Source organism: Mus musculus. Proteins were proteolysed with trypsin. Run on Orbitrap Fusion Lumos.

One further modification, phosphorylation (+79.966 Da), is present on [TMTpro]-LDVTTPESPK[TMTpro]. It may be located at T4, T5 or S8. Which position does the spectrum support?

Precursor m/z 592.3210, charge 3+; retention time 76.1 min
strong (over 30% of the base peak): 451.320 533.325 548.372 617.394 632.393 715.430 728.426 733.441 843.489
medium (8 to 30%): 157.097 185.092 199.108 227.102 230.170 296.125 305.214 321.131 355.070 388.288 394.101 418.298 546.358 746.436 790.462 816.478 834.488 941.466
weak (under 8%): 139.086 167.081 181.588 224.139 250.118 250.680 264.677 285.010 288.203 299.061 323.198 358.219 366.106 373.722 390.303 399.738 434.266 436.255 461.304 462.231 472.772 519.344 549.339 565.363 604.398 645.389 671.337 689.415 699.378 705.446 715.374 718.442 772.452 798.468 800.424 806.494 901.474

The site is S8, that is, [TMTpro]-LDVTTPES[Phospho]PK[TMTpro]. The site that agrees with y3+ at 715.374, b5+ at 834.488 and y5+ at 941.466 is S8 and not T5. ion(s): b4+ at 733.441, b5+ at 834.488 and y5+ at 941.466 | fits: S8 | does not fit: T4.

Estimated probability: 0.99
Peak identities: internal-TP 199.108, internal-PE 227.102, cleaved tag 305.214, y4-H3PO4++ 373.722, a1+ 390.303, internal-PES[Phospho] 394.101, b1+ 418.298, y1+ 451.320, y5-H2O++ 462.231, y6-H3PO4++ 472.772, b2+ 533.325, y2+ 548.372, a3+ 604.398, y3-H3PO4+ 617.394, b3+ 632.393, a4+ 705.446, y3+ 715.374, b4-H2O+ 715.430, b4+ 733.441, y4-H3PO4+ 746.436, a5+ 806.494, b5-H2O+ 816.478, b5+ 834.488, y5-H3PO4+ 843.489, y5+ 941.466